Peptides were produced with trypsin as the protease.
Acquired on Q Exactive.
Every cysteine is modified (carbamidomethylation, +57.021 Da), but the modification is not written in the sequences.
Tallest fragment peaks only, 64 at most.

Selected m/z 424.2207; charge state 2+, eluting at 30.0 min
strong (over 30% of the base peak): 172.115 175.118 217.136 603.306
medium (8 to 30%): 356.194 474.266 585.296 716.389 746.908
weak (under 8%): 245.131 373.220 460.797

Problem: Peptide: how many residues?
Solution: 7 amino acid residues.

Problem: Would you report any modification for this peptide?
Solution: The answer is no.

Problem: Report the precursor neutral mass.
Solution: 846.427 Da; that is (m/z − 1.00728) times 2.

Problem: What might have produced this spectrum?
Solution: MIEALDR [99%]

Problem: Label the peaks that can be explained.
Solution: y1 (175.118); y4 (474.266); y5 (603.306); y6 (716.389); b2 (245.131); y5-H2O (585.296); a2 (217.136)

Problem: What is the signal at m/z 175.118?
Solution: The peak at m/z 175.118 comes from y1, that is, the last residue (R), charge 1+.

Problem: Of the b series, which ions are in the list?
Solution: b2.

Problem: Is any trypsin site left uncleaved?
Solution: None.